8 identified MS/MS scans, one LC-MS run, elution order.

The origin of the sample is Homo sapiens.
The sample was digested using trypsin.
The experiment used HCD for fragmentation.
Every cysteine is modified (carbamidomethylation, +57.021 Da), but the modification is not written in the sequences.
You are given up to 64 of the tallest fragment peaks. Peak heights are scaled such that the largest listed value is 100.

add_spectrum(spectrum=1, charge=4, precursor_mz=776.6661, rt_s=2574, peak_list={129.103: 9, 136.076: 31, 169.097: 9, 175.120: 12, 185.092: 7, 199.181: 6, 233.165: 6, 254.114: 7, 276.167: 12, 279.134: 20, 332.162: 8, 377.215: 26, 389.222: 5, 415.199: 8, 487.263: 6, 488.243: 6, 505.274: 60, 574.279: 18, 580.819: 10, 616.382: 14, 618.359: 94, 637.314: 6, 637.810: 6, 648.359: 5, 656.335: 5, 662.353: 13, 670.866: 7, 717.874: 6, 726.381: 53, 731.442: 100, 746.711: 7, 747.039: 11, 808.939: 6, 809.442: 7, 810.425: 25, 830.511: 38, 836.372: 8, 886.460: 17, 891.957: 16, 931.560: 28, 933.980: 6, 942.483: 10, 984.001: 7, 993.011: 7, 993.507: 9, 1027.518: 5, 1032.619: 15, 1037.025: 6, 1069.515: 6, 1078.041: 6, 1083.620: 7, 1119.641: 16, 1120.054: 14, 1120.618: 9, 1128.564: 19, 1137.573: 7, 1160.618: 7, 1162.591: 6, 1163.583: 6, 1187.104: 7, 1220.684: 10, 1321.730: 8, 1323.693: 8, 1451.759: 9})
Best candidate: KYKPVPTTSTGYQPAYTTSTTVLIQTTR (99%)
Molecular formula: C139H223N35O45
Calculated mass: 3102.6237 Da
Protein match: Leucine-rich repeat-containing protein 4 (LRRC4, Q9HBW1)
Peak assignments:
- 136.076: imm. Y
- 169.097: int. PA
- 175.120: y1
- 276.167: y2
- 332.162: int. PAY
- 377.215: y3
- 389.222: int. YKP
- 487.263: y4-H2O
- 488.243: y4-NH3
- 505.274: y4
- 580.819: b11^2+
- 616.382: b5
- 618.359: y5
- 662.353: b12^2+
- 717.874: b13-NH3^2+
- 726.381: b13^2+
- 731.442: y6
- 810.425: b15^2+
- 830.511: y7
- 891.957: b16^2+
- 931.560: y8
- 942.483: b17^2+
- 984.001: b18-H2O^2+
- 993.011: b18^2+
- 993.507: b18^2+ 13C
- 1027.518: b19-H2O^2+
- 1032.619: y9
- 1078.041: b20-H2O^2+
- 1119.641: y10
- 1128.564: b21-H2O^2+
- 1137.573: b21^2+
- 1187.104: b22^2+
- 1220.684: y11
- 1321.730: y12
- 1323.693: b12
- 1451.759: b13

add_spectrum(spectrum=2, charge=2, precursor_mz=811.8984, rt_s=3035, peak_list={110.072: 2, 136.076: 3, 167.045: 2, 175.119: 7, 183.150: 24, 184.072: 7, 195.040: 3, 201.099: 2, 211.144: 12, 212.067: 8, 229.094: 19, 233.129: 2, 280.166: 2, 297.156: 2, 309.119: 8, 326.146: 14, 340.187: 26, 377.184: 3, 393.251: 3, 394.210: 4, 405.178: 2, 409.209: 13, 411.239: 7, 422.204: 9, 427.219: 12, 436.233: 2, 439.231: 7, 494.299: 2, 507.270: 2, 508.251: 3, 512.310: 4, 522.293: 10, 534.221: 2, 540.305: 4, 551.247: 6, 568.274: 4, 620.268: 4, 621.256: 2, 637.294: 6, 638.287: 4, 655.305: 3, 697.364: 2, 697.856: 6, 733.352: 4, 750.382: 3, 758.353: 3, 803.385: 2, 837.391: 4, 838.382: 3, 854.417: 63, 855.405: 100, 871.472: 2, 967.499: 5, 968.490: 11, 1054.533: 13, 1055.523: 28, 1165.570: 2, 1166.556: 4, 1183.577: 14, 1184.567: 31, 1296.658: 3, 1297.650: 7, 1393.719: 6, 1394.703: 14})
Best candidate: NNPIESIPSYAFN[Deamidated]R (99%)
Molecular formula: C72H107N19O24
Calculated mass: 1621.7736 Da
Peak assignments:
- 136.076: imm. Y
- 175.119: y1
- 183.150: int. PI-CO
- 201.099: a2
- 211.144: int. PI
- 212.067: b2-NH3
- 229.094: b2
- 309.119: b3-NH3
- 326.146: b3
- 340.187: int. PIE
- 411.239: a4
- 422.204: b4-NH3
- 427.219: int. PIES
- 439.231: b4
- 508.251: y4
- 540.305: int. PIESI
- 551.247: b5-NH3
- 568.274: b5
- 637.294: b6-H2O
- 638.287: b6-NH3
- 655.305: b6
- 697.856: y12^2+
- 750.382: b7-H2O
- 758.353: y6
- 803.385: parent-NH3^2+
- 837.391: y7-H2O
- 838.382: y7-NH3
- 855.405: y7
- 968.490: y8
- 1055.523: y9
- 1166.556: y10-H2O
- 1184.567: y10
- 1297.650: y11
- 1394.703: y12

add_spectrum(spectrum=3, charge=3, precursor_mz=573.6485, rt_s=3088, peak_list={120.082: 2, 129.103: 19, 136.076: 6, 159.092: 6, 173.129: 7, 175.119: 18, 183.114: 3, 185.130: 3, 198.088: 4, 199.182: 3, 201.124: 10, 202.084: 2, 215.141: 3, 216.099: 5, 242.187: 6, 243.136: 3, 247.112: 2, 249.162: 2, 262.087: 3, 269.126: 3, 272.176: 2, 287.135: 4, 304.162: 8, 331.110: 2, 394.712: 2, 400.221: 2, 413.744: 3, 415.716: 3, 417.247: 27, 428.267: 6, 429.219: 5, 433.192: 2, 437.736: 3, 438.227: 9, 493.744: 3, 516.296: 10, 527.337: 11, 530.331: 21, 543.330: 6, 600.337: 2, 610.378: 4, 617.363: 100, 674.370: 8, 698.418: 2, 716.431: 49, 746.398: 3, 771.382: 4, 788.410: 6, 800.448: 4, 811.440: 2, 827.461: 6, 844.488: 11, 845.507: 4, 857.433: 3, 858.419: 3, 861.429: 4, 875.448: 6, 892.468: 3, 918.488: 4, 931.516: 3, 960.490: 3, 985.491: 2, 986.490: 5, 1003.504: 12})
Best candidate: KLWVM[Oxidation]NSQVSLIER (99%)
Molecular formula: C76H127N21O22S
Calculated mass: 1717.9185 Da
Protein match: Leucine-rich repeat-containing protein 4 (LRRC4, Q9HBW1)
Peak assignments:
- 159.092: imm. W
- 173.129: int. SL-CO
- 175.119: y1
- 183.114: int. SL-H2O
- 198.088: int. SQ-H2O
- 201.124: int. SL
- 202.084: int. NS
- 215.141: int. IE-CO
- 216.099: int. SQ
- 242.187: b2
- 243.136: int. IE
- 247.112: int. VM[Oxidation]
- 262.087: int. M[Oxidation]N
- 287.135: y2-NH3
- 304.162: y2
- 394.712: b6^2+
- 400.221: y3-NH3
- 413.744: y7-H2O^2+
- 417.247: y3
- 428.267: b3
- 429.219: b7-H2O^2+
- 433.192: int. WVM[Oxidation]
- 438.227: b7^2+
- 493.744: b8-NH3^2+
- 527.337: b4
- 530.331: y4
- 600.337: y5-NH3
- 617.363: y5
- 674.370: b5
- 698.418: y6-H2O
- 716.431: y6
- 771.382: b6-NH3
- 788.410: b6
- 827.461: y7-NH3
- 844.488: y7
- 857.433: b7-H2O
- 858.419: b7-NH3
- 875.448: b7
- 931.516: y8
- 985.491: b8-H2O
- 1003.504: b8

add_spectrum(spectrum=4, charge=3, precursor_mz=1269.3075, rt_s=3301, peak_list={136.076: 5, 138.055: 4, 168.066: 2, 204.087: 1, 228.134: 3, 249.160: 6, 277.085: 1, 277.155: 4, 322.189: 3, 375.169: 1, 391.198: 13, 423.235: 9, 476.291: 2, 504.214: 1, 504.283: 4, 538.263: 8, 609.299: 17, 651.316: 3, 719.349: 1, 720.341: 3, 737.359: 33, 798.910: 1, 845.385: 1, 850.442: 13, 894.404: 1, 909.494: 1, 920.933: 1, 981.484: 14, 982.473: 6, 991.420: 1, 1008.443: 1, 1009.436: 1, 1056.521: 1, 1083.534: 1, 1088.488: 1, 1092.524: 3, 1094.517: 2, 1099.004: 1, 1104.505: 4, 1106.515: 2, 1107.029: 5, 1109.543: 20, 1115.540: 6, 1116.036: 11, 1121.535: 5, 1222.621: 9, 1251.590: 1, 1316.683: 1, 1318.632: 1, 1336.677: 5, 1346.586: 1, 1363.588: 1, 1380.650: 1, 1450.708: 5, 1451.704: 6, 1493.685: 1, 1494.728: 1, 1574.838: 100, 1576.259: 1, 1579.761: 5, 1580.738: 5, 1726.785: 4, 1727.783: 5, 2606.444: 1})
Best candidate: RGLSEVPQGIPSNTRYLNLMENNIQMIQADTFR (90%)
Molecular formula: C163H265N49O52S2
Calculated mass: 3804.9040 Da
Protein match: Leucine-rich repeat-containing protein 4 (LRRC4, Q9HBW1)
Peak assignments:
- 136.076: imm. Y
- 228.134: int. LN
- 249.160: int. YL-CO
- 277.155: int. YL
- 322.189: y2
- 391.198: int. YLN
- 423.235: y3
- 504.283: int. YLNL
- 538.263: y4
- 609.299: y5
- 719.349: y6-H2O
- 737.359: y6
- 850.442: y7
- 981.484: y8
- 1092.524: y9-NH3
- 1109.543: y9
- 1222.621: y10
- 1336.677: y11
- 1450.708: y12
- 1451.704: y12 13C
- 1574.838: b15-H2O
- 1579.761: y13

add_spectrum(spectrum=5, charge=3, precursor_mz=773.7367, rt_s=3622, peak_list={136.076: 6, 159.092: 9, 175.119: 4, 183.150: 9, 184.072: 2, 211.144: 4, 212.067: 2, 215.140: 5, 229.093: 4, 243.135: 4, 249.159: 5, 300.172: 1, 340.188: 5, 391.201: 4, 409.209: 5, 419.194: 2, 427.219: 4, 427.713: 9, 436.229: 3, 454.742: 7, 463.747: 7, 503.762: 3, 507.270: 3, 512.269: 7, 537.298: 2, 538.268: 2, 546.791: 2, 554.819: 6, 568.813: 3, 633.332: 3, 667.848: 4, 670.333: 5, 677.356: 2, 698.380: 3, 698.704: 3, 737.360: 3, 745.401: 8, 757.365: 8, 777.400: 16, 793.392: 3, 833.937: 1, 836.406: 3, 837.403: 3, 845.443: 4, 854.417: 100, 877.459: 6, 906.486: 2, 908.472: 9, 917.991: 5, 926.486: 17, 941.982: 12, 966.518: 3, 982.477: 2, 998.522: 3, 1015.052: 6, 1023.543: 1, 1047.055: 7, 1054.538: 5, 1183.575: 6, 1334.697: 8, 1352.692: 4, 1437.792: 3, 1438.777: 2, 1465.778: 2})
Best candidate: ELWLRNNPIESIPSYAFNR (99%)
Molecular formula: C106H159N29O30
Calculated mass: 2318.1808 Da
Peak assignments:
- 136.076: imm. Y
- 159.092: imm. W
- 175.119: y1
- 183.150: int. PI-CO
- 211.144: int. PI
- 215.140: a2
- 229.093: int. NN
- 243.135: b2
- 300.172: int. LW
- 340.188: int. PIE
- 419.194: y7-NH3^2+
- 427.219: int. PIES
- 427.713: y7^2+
- 436.229: y3
- 454.742: b7-H2O^2+
- 463.747: b7^2+
- 503.762: b8-NH3^2+
- 507.270: y4
- 512.269: b8^2+
- 568.813: b9^2+
- 633.332: b10^2+
- 667.848: b11-H2O^2+
- 670.333: y5
- 757.365: y6
- 836.406: y7-H2O
- 837.403: y7-NH3
- 854.417: y7
- 908.472: b7-H2O
- 926.486: b7
- 1023.543: b8
- 1054.538: y9
- 1183.575: y10
- 1334.697: b11-H2O
- 1352.692: b11
- 1437.792: a12
- 1465.778: b12

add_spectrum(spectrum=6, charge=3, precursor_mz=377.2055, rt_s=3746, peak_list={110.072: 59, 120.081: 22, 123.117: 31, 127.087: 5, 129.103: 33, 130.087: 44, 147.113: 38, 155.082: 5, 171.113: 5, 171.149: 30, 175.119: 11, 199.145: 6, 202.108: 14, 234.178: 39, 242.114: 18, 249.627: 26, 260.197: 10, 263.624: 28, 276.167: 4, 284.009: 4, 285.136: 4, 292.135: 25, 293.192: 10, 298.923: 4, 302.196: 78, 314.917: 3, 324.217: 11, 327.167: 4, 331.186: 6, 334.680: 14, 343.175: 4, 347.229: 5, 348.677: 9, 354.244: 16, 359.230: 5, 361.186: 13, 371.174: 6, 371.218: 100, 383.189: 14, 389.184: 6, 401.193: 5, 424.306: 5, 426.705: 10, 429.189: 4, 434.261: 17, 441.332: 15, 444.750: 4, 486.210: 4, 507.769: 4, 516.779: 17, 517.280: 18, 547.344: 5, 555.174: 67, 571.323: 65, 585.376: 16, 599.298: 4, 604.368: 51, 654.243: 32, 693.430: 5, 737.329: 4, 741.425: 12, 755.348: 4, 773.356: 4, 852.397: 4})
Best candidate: PGSFHGLSSLK (99%)
Molecular formula: C51H80N14O15
Calculated mass: 1128.5928 Da
Protein match: Leucine-rich repeat-containing protein 4 (LRRC4, Q9HBW1)
Peak assignments:
- 110.072: imm. H
- 120.081: imm. F
- 127.087: a2
- 129.103: y1-H2O
- 130.087: y1-NH3
- 147.113: y1
- 155.082: b2
- 171.113: int. GL
- 242.114: b3
- 260.197: y2
- 263.624: b5^2+
- 285.136: int. FH
- 292.135: b6^2+
- 347.229: y3
- 348.677: b7^2+
- 361.186: a4
- 371.174: b4-H2O
- 371.218: y7^2+
- 383.189: b8-H2O^2+
- 389.184: b4
- 426.705: b9-H2O^2+
- 429.189: int. GSFH
- 434.261: y4
- 444.750: y8^2+
- 507.769: y10-H2O^2+
- 516.779: y10^2+
- 517.280: y10^2+ 13C
- 547.344: y5
- 604.368: y6
- 741.425: y7
- 852.397: b9-H2O

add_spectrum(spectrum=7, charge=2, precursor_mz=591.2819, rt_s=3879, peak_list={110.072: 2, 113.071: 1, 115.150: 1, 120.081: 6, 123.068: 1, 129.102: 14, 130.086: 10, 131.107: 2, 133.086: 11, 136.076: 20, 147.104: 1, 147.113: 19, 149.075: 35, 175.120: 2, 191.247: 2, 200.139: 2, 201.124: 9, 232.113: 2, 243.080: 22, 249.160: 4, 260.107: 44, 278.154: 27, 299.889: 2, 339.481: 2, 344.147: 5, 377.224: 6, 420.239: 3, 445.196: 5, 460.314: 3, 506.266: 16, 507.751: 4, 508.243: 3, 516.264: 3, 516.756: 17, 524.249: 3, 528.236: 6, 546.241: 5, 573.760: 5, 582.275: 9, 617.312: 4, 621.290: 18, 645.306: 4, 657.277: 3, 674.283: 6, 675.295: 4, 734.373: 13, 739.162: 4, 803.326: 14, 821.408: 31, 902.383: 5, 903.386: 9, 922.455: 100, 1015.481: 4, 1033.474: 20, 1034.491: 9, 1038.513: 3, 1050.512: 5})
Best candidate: MQTSLDEVMK (99%)
Molecular formula: C48H84N12O18S2
Calculated mass: 1180.5468 Da
Protein match: Leucine-rich repeat-containing protein 4 (LRRC4, Q9HBW1)
Peak assignments:
- 129.102: y1-H2O
- 130.086: y1-NH3
- 147.113: y1
- 201.124: int. SL
- 232.113: a2
- 243.080: b2-NH3
- 260.107: b2
- 278.154: y2
- 344.147: int. DEV
- 377.224: y3
- 445.196: int. SLDE
- 506.266: y4
- 516.756: y9-H2O^2+
- 582.275: parent-H2O^2+
- 621.290: y5
- 734.373: y6
- 821.408: y7
- 922.455: y8
- 1033.474: y9-NH3
- 1050.512: y9

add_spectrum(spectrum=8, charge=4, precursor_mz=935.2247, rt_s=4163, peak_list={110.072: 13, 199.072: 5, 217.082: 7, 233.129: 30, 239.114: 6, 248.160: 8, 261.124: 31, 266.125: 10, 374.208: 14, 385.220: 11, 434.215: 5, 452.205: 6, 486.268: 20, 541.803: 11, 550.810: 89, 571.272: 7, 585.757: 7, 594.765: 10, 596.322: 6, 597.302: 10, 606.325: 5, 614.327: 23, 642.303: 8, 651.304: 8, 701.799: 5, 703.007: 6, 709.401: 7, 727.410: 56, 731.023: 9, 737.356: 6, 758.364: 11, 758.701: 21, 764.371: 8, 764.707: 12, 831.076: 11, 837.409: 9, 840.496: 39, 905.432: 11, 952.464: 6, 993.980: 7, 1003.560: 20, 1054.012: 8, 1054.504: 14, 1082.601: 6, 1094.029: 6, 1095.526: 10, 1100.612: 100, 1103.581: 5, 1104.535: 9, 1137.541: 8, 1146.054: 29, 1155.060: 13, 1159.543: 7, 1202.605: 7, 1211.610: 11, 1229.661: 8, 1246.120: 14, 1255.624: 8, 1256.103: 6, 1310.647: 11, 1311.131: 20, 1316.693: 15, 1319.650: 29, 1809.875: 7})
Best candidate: PAHGAHWTENSLGNSLHPTVTTISEPYIIQTHTK (99%)
Molecular formula: C166H253N47O52
Calculated mass: 3736.8598 Da
Protein match: Leucine-rich repeat-containing protein 4 (LRRC4, Q9HBW1)
Peak assignments:
- 110.072: imm. H
- 199.072: int. SE-H2O
- 217.082: int. SE
- 233.129: int. PY-CO
- 239.114: int. TH
- 248.160: y2
- 261.124: int. PY
- 266.125: int. AHG
- 374.208: int. PYI
- 385.220: y3
- 434.215: b5
- 452.205: int. GAHW
- 486.268: y4
- 541.803: y9-H2O^2+
- 550.810: y9^2+
- 571.272: b6
- 585.757: b11-H2O^2+
- 594.765: b11^2+
- 596.322: y5-H2O
- 597.302: y5-NH3
- 606.325: y10-H2O^2+
- 614.327: y5
- 642.303: b12-H2O^2+
- 651.304: b12^2+
- 703.007: b20^3+
- 709.401: y6-H2O
- 727.410: y6
- 840.496: y7
- 905.432: b17^2+
- 1003.560: y8
- 1054.012: b20^2+
- 1082.601: y9-H2O
- 1095.526: b21-H2O^2+
- 1100.612: y9
- 1104.535: b21^2+
- 1146.054: b22-H2O^2+
- 1155.060: b22^2+
- 1202.605: b23-H2O^2+
- 1211.610: b23^2+
- 1229.661: y10
- 1246.120: b24-H2O^2+
- 1310.647: b25-H2O^2+
- 1311.131: b25-NH3^2+
- 1316.693: y11
- 1319.650: b25^2+